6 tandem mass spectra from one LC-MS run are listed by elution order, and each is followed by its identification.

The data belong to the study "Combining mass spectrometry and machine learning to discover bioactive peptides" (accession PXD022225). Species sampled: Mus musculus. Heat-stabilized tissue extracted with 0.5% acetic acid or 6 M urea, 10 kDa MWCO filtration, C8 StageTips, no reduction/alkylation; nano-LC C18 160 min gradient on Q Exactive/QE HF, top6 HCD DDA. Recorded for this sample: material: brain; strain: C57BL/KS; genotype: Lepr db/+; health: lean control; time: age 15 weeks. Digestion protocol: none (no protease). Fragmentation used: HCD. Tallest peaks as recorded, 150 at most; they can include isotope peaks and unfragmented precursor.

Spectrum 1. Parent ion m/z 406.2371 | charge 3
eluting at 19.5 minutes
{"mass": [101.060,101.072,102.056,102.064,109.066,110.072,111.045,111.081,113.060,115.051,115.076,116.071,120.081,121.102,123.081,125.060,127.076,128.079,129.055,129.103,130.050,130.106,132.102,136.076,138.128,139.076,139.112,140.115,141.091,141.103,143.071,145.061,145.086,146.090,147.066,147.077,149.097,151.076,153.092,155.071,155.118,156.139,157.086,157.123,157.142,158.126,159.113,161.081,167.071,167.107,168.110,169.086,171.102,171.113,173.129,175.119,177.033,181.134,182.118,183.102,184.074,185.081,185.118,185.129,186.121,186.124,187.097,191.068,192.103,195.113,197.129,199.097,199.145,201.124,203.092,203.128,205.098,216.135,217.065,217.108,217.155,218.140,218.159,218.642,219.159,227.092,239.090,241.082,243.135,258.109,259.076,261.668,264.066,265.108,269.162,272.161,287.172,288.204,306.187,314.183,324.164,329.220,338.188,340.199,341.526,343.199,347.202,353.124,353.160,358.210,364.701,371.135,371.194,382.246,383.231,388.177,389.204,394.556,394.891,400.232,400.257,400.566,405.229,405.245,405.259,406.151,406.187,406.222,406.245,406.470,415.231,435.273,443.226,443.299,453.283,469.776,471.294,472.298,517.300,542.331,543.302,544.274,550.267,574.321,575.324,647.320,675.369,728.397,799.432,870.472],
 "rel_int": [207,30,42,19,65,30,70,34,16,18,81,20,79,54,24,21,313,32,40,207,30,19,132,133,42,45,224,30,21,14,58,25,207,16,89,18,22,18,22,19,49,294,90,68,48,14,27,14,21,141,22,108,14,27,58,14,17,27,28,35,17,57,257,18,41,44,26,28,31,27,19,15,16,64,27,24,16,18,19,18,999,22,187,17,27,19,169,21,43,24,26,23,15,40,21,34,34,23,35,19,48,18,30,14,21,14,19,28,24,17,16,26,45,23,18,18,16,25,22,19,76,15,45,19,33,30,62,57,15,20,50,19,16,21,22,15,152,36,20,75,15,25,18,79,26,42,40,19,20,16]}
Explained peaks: y1 +L at 132.10; y3 +QE at 389.20; y4 +K at 517.30; y5 +G at 574.32; y6 +T at 675.37; y6(2+) at 338.19; b2 +KS at 216.14; b3 +L at 329.22; b4 +A at 400.26; b5 +A at 471.29; b6 +A at 542.33; b11(2+) at 543.30; y2-H2O at 243.14; y3-H2O at 371.19; y7-H2O at 728.40; y7-H2O(2+) at 364.70; y8-H2O at 799.43; y9-H2O at 870.47; b4-H2O at 382.25; b4-NH3 at 383.23; b5-H2O at 453.28; b10-H2O(2+) at 469.78; a5 at 443.30; prec-H2O(3+) at 400.23; imm. Q at 101.07; imm. E at 102.06; prec-H2O(3+)+i at 400.57; b5+i at 472.30; y5+i at 575.32
Assignment: KSLAAATGKQEL
Match confidence: 90%
Could also be: n/a
Modifications: none
Precursor error: +5.9 ppm
Precursor neutral mass: 1215.689 Da

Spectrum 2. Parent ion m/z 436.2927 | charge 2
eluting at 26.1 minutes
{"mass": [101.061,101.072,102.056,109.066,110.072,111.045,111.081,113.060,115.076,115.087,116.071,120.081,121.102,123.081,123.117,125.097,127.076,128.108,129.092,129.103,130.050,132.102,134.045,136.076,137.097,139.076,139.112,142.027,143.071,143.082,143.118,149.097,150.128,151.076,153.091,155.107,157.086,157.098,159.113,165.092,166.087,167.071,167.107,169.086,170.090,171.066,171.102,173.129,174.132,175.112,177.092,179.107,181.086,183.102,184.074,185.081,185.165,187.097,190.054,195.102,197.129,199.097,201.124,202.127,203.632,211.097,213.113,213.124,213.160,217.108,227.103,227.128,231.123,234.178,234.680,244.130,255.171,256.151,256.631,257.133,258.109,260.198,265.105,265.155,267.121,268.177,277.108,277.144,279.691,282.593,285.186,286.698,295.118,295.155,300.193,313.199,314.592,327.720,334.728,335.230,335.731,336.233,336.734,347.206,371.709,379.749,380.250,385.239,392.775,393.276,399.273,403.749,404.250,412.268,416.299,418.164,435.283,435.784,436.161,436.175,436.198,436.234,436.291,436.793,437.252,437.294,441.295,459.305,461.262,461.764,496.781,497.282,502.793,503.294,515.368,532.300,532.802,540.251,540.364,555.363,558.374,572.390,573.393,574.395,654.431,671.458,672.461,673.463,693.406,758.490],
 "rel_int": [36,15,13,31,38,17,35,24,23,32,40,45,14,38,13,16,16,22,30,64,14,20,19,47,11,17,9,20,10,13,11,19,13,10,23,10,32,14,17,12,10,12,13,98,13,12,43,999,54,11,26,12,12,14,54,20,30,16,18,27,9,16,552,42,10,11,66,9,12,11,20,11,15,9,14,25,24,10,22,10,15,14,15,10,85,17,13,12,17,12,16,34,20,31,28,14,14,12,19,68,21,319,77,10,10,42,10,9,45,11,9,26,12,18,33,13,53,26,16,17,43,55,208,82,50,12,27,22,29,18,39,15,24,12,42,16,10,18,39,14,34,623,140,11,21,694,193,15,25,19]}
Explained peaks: y1 +I at 132.10; y2 +K at 260.20; y3 +R at 416.30; y4 +V at 515.37; y5 +G at 572.39; y5(2+) at 286.70; y6 +V at 671.46; y6(2+) at 336.23; y7(2+) +L at 392.78; b2 +SL at 201.12; b3 +V at 300.19; y3-NH3 at 399.27; y5-NH3 at 555.36; y6-NH3 at 654.43; y6-NH3(2+) at 327.72; a2 at 173.13; prec(2+) at 436.29; internal VG-CO at 129.10; internal VG at 157.10; internal LV-CO at 185.17; internal LV at 213.16; internal GVR at 313.20; internal VGVR at 412.27; internal GVRK at 441.30; a2+i at 174.13; b2+i at 202.13; y6(2+)+i at 336.73; y7(2+)+i at 393.28; prec(2+)+i at 436.79; prec(2+)+2i at 437.29; y5+i at 573.39; y5+2i at 574.40; y6+i at 672.46; y6+2i at 673.46
Assignment: SLVGVRKI
Match confidence: 99%
Could also be: n/a
Modifications: none
Precursor error: +6.6 ppm
Precursor neutral mass: 870.571 Da

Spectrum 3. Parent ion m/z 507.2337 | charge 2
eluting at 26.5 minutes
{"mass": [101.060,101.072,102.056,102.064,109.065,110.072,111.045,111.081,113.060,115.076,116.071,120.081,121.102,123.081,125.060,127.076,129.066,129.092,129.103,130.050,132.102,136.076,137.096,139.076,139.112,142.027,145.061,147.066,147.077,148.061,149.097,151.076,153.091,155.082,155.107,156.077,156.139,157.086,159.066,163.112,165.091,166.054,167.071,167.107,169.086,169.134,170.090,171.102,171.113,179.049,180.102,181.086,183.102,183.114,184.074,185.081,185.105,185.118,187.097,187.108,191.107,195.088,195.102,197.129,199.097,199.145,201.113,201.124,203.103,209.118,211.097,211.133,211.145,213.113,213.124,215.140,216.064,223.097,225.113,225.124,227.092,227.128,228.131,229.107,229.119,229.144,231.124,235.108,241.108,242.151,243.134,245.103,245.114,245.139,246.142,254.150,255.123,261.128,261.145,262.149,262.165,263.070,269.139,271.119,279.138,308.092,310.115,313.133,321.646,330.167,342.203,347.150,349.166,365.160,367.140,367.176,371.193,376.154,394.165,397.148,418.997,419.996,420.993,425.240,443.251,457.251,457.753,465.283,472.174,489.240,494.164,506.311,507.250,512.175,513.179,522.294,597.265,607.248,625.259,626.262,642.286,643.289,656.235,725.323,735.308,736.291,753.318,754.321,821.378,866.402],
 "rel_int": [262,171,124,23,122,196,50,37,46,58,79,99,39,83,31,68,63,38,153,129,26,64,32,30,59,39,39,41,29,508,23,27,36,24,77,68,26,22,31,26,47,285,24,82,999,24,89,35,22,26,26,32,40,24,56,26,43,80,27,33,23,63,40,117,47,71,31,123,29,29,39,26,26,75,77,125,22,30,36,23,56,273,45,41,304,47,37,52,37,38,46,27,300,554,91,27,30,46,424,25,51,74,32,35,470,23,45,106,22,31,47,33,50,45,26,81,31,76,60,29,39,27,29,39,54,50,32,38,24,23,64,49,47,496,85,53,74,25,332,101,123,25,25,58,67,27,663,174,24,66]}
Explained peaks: y1 +E at 148.06; y2 +L at 261.15; b2 +HG at 195.09; b3 +D at 310.12; b4 +S at 397.15; b5 +D at 512.18; b6 +L at 625.26; b6(2+) at 313.13; b7 +Q at 753.32; b8 +L at 866.40; y1-H2O at 130.05; y2-H2O at 243.13; y3-H2O at 371.19; b5-H2O at 494.16; b6-H2O at 607.25; b7-H2O at 735.31; b7-NH3 at 736.29; a6 at 597.27; a7 at 725.32; imm. Q at 101.07; imm. E at 102.06; imm. H at 110.07; y2+i at 262.15; b5+i at 513.18; b6+i at 626.26; b7+i at 754.32
Assignment: HGDSDLQLE
Match confidence: 99%
Could also be: n/a
Modifications: none
Precursor error: +6.6 ppm
Precursor neutral mass: 1012.453 Da

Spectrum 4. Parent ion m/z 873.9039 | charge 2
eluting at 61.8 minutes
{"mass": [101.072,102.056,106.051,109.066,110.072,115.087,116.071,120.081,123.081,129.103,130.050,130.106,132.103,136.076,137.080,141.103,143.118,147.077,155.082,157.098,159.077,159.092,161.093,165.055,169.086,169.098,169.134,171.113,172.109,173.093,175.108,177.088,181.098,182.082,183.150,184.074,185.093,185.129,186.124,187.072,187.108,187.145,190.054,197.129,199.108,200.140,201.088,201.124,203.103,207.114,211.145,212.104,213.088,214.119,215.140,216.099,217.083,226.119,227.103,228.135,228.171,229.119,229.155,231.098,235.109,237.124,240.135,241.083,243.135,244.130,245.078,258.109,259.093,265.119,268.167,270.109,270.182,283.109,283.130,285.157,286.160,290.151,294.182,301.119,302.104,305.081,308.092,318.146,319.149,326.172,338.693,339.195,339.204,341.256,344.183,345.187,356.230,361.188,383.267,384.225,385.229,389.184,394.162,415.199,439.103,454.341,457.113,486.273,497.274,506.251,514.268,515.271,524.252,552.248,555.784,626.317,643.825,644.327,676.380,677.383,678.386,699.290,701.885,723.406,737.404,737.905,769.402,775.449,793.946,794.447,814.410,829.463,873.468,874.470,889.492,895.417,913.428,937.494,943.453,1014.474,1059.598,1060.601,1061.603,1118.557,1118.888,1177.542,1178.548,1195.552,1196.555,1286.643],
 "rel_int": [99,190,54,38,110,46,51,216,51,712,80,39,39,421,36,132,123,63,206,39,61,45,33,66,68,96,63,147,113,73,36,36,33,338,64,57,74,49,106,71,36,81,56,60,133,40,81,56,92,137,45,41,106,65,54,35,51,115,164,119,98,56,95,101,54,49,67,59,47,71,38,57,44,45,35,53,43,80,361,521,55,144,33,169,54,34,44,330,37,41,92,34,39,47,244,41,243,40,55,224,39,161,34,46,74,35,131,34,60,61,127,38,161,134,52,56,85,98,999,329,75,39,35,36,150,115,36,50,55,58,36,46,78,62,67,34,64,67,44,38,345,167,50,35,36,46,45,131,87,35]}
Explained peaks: y1 +Y at 182.08; y2 +T at 283.13; y6 at 699.29; y12 at 1195.55; b2 +AY at 235.11; b4 +PG at 389.18; b5 +Y at 552.25; y2-H2O at 265.12; y3-H2O at 394.16; a2 at 207.11; a4 at 361.19; a5 at 524.25; imm. E at 102.06; imm. Y at 136.08; imm. Y+i at 137.08; y12+i at 1196.56
Assignment: AYPGYPVGSGVEGTETY
Match confidence: 90%
Could also be: n/a
Modifications: none
Precursor error: +8.5 ppm
Precursor neutral mass: 1745.793 Da

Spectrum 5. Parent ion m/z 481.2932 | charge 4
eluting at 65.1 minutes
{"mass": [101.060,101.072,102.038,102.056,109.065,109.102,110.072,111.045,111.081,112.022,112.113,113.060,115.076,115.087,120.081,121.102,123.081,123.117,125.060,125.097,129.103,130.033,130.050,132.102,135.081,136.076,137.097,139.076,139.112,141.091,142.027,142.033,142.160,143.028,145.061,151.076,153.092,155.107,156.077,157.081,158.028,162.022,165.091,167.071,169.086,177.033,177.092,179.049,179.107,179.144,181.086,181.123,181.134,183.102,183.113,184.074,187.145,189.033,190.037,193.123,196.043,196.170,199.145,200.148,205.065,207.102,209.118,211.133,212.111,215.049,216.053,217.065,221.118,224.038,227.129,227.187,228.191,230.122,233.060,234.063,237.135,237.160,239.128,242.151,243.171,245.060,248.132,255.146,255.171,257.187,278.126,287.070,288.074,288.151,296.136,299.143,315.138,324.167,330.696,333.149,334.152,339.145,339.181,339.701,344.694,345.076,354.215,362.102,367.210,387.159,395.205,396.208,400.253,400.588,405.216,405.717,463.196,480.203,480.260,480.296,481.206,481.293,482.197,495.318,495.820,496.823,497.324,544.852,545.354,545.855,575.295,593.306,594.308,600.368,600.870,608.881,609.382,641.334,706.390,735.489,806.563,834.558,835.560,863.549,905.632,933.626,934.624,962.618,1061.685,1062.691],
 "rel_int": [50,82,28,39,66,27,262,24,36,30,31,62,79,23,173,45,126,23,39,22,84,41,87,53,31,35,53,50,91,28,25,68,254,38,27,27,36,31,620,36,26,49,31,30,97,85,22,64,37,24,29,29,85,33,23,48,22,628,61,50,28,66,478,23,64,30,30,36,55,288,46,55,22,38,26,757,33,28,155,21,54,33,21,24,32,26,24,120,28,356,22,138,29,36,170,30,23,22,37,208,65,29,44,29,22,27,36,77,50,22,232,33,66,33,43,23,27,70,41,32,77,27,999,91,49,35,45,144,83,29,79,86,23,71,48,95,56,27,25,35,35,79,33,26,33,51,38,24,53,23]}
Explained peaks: y1 +H at 156.08; y2 +V at 255.15; y3 +V at 354.22; y9(2+) at 495.32; y10(2+) +V at 544.85; y11(2+) +Q at 608.88; b3 +ASH at 296.14; b4 +V at 395.21; b6 +PT at 593.31; b7 +L at 706.39; y2-H2O at 237.14; y11-NH3(2+) at 600.37; b3-H2O at 278.13; b6-H2O at 575.30; b6-H2O(2+) at 288.15; b7-H2O(2+) at 344.69; a4 at 367.21; prec(4+) at 481.29; internal SHV at 324.17; internal QVLR at 497.32; imm. Q at 101.07; imm. H at 110.07; y1+i at 157.08; b4+i at 396.21; y9(2+)+i at 495.82; y10(2+)+i at 545.35; y10(2+)+2i at 545.86; b6+i at 594.31; y11-NH3(2+)+i at 600.87; y11(2+)+i at 609.38
Assignment: ASHVPTLQVLRPGLVVVH
Match confidence: 99%
Could also be: n/a
Modifications: none
Precursor error: +9.1 ppm
Precursor neutral mass: 1921.144 Da

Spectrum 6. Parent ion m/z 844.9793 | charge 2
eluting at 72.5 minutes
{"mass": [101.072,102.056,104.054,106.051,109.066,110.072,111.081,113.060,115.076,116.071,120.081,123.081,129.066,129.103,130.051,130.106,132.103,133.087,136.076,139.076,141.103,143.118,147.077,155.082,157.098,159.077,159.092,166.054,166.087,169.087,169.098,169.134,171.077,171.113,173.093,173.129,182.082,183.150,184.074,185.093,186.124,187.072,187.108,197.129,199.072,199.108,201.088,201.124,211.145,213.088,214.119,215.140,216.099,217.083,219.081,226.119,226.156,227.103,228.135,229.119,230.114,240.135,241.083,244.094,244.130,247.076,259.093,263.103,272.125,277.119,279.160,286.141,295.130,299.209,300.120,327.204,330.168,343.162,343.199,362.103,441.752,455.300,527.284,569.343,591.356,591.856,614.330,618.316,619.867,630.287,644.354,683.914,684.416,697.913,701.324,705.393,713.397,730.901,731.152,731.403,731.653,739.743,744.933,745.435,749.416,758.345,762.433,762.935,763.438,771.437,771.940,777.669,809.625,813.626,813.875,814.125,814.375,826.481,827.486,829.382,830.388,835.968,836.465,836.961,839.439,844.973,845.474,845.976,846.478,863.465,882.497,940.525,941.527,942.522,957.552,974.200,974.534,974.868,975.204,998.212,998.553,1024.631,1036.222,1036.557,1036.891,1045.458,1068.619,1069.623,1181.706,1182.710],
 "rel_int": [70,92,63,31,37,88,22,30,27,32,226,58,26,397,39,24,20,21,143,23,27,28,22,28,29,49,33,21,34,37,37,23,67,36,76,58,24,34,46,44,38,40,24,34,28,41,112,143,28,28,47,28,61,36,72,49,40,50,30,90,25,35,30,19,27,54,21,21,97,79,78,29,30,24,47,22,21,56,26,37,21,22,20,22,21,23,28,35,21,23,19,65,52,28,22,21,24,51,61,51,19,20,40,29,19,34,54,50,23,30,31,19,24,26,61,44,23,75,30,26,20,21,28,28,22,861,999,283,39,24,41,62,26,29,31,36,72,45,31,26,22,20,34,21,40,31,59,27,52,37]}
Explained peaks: y1 +F at 166.09; y2 +E at 295.13; y7 at 749.42; y8 +N at 863.47; y14(2+) at 744.93; b2 +AE at 201.09; b3 +A at 272.13; b6 +VSR at 614.33; b7 +V at 713.40; b8 +L at 826.48; b9 +N at 940.53; b10 +K at 1068.62; b11 +L at 1181.71; b11(2+) at 591.36; b12(2+) +G at 619.87; b14(2+) +GV at 697.91; b15(2+) +E at 762.43; y2-H2O at 277.12; a2 at 173.09; a3 at 244.13; prec-H2O(2+) at 835.97; prec-NH3(2+) at 836.47; prec(2+) at 844.97; internal GGV at 214.12; internal LGG at 228.14; internal GVE at 286.14; internal KLG at 299.21; internal VLN at 327.20; internal GGVE at 343.16; internal VLNK at 455.30; imm. E at 102.06; imm. F at 120.08; b11(2+)+i at 591.86; y14(2+)+i at 745.44; b15(2+)+i at 762.94; b15(2+)+2i at 763.44; b8+i at 827.49; prec-NH3(2+)+i at 836.96; prec(2+)+i at 845.47; prec(2+)+2i at 845.98; prec(2+)+3i at 846.48; b9+i at 941.53; b10+i at 1069.62; b11+i at 1182.71
Assignment: AEAVSRVLNKLGGVEF
Match confidence: 99%
Could also be: n/a
Modifications: none
Precursor error: +10.8 ppm
Precursor neutral mass: 1687.944 Da